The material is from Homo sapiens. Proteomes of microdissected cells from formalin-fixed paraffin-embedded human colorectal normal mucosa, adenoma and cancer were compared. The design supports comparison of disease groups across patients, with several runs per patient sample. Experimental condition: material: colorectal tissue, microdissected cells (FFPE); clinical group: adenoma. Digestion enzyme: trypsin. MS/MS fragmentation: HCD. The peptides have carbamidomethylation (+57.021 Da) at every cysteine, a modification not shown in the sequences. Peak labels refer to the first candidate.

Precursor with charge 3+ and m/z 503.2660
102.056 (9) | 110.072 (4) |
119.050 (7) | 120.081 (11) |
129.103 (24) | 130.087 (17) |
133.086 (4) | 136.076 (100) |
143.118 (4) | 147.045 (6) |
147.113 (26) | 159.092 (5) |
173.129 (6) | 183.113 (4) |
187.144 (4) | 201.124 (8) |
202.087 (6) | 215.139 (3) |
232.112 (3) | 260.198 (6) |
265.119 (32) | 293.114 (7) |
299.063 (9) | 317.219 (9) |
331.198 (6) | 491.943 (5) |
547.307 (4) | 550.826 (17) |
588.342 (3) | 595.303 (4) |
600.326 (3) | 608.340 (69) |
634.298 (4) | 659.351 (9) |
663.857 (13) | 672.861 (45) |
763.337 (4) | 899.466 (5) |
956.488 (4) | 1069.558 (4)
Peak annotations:
m/z 136.076: Y immonium
m/z 608.340: y11^2+
m/z 672.861: y12^2+
m/z 265.119: a2
m/z 147.113: y1
m/z 129.103: y1-18
m/z 130.087: y1-17
m/z 550.826: y10^2+
m/z 663.857: y12-18^2+
m/z 102.056: E immonium
m/z 317.219: y3
m/z 293.114: b2
m/z 260.198: y2
m/z 547.307: y5
m/z 187.144: LT-28 internal
m/z 215.139: LT internal
Best candidate: YEDAVRNLTEGLK
Est. probability: 0.99
Competing matches: none found
Mods: none
Mass error: +5.5 ppm
Organism: Homo sapiens
Measured neutral mass: 1506.776 Da
Order not shown by the fragments: A4-L8, T9-E10